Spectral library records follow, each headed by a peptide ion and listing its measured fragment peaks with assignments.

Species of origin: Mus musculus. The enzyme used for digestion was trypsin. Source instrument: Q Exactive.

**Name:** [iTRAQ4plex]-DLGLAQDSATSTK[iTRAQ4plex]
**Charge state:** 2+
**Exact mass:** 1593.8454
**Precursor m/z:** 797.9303
       质荷比       相对强度         归属
   430.241        100         b3
   260.136         79         b1
   291.215         55         y1
   543.326         45         b4
   392.262         41         y2
   515.331         38         a4
   479.294         36         y3
   738.412         30         y6
   188.150         30
   580.342         26         y4
   614.363         22         b5
   145.108         19    tag ion
  1052.537         19         y9
   373.219         19         b2
   853.437         16         y7
   685.375         15
   386.252         14
   651.380         13         y5
   345.225         12         a2
   981.497         11         y8
   964.470         10     y8-NH3
   110.071         10
   514.310         10
   315.214         10
   857.449          9         b7
   175.119          9
   149.636          8
  1222.637          8        y11
   571.333          7
   216.146          7
   657.377          7
   163.118          7
  1450.742          6
   742.421          6         b6
   149.614          6
   138.055          6
   315.129          6 internal AQD
   178.208          6
   388.267          6
   149.647          5
   228.183          5
   720.402          5     y6-H2O
   374.252          5     y2-H2O
   402.246          5         a3
   443.272          4
   963.488          4     y8-H2O
   640.351          4
   286.139          4
   461.283          4     y3-H2O
   171.113          4 internal LG
   412.230          4     b3-H2O
   136.076          4
   244.093          4 internal QD
   200.103          4 internal AQ
   357.140          3
   631.388          3
   926.469          3     b8-H2O
   287.219          3
  1335.721          3        y12
   384.151          3
  1034.523          3     y9-H2O
   256.092          3
   149.604          3
   633.369          3     y5-H2O
   384.235          3
   126.055          3
   836.408          3     y7-NH3
   562.329          3     y4-H2O
   246.194          3
   944.479          2         b8
   428.238          2
   171.076          2
   403.280          2
   242.150          2 internal GLA
   314.097          2
   348.237          2
   438.161          2
   331.124          2 internal QDS
   402.163          2 internal AQDS
  1205.626          2
   258.192          2
   367.123          2
   702.387          2
  1165.619          2        y10
   101.088          2
   946.463          2
   149.677          2
   579.338          2
   242.113          2
   426.279          2
   737.402          2
   143.117          2 internal LG-CO
   313.112          2 internal QDS-H2O
   162.136          2
   149.593          2
   155.081          2
   607.358          2
  1182.124          2
   425.266          2
   973.463          2
ID confidence: 0.99